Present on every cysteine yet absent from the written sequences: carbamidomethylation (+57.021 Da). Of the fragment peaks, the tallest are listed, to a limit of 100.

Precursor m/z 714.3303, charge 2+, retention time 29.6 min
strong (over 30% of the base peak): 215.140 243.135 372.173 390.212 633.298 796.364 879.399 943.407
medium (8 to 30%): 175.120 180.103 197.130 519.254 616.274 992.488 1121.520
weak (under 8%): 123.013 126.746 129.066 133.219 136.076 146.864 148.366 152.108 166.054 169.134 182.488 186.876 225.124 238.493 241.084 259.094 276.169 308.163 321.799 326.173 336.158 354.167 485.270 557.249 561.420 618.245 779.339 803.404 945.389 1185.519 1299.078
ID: LEEIM(+15.99)YNENTR, 0.99
Mods: oxidation on M5 | Theoretical neutral mass: 1426.6398 Da | Precursor error: +4.3 ppm | Matched intensity: 77% | Bond coverage: 8 of 10 | Taxon: Homo sapiens
Identified fragments: {"136.076": "Imm-Y", "175.120": "y1", "215.140": "a2", "225.124": "b2-H2O", "241.084": "EE-H2O internal", "243.135": "b2", "259.094": "EE internal", "276.169": "y2", "354.167": "b3-H2O", "390.212": "y3", "519.254": "y4", "616.274": "y5-NH3", "633.298": "y5", "779.339": "y6-NH3", "796.364": "y6", "879.399": "y7-CH4SO", "943.407": "y7", "992.488": "y8-CH4SO", "1185.519": "y9"}

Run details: This one is from Homo sapiens. Fragmentation technique: HCD.